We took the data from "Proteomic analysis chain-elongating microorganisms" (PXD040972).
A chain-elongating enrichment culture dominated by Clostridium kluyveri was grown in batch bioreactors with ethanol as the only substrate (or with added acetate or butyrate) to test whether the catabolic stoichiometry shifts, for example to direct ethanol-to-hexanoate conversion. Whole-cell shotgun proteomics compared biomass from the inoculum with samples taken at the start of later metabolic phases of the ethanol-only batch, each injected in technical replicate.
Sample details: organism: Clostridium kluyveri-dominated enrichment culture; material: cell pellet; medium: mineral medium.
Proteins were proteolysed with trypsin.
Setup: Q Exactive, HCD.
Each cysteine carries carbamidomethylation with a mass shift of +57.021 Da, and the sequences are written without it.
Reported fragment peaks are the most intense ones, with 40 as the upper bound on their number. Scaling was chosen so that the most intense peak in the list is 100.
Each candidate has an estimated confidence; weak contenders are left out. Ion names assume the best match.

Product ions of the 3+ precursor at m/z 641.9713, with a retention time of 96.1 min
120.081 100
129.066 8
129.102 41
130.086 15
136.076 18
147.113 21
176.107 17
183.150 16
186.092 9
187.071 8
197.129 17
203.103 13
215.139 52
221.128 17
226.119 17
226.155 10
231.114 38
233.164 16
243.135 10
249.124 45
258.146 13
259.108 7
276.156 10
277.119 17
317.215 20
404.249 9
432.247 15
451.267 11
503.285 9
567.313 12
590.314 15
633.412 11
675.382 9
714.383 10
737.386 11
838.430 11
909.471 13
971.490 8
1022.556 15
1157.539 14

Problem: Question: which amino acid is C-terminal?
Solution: The residue is lysine (K).

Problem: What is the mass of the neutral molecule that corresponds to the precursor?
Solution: Result 1922.892 Da; calc: (m/z − 1.00728) × 3.

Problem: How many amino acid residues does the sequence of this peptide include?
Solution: It has 15 residues.

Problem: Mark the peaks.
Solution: 147.11 is y1 +K | 276.16 is y2 +E | 404.25 is y3 +K | 567.31 is y4 +Y | 714.38 is y5 +F | 971.49 is y7 +QE | 1157.54 is y9 +GE | 277.12 is b2 +EF | 129.10 is y1-H2O | 130.09 is y1-NH3 | 258.15 is y2-H2O | 259.11 is b2-H2O | 249.12 is a2 | 187.07 is int(EG) | 120.08 is imm(F) | 136.08 is imm(Y)

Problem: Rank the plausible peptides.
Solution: EFIFTEGEQEFYKEK
Confidence in the match: 99%

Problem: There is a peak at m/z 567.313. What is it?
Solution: m/z 567.313: y4, the last 4 residues (YKEK), charge 1+.

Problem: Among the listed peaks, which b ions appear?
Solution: b2.